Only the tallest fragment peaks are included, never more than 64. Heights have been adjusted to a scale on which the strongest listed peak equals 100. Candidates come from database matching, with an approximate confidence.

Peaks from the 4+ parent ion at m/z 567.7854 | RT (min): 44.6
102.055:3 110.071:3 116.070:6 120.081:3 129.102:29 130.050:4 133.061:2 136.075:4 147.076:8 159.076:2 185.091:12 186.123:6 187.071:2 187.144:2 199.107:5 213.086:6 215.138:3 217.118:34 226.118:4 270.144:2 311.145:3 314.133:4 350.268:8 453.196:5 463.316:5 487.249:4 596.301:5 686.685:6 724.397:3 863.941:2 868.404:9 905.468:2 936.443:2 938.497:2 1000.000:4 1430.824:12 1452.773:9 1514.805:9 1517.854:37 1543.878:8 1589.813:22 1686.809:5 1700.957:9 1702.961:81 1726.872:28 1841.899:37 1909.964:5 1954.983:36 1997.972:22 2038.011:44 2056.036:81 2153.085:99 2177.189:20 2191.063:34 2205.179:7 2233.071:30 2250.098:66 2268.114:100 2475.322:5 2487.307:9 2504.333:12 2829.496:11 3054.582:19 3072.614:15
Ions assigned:
110.07	immonium H
130.05	y1-17
136.08	immonium Y
147.08	y1
185.09	a2
213.09	b2
314.13	b3
596.30	y5
724.40	y6
863.94	y13^2
1589.81	y12
1726.87	y13
1841.90	y14
1954.98	y15
2038.01	y16-18
2056.04	y16
2153.09	y17
2268.11	p
Proposed peptides:
1) DPTLDHHWDLWKKTYGKQ - 98%
Molecular formula: C105H150N28O29
Calculated monoisotopic mass: 2267.1124 Da
Explained intensity: 46%
Species: Bos taurus
Order not shown by the fragments: H7-K12, T14-K17

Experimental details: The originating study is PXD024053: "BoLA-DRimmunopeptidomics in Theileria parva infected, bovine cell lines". Sample organism: Bos taurus. No protease was used to prepare these peptides.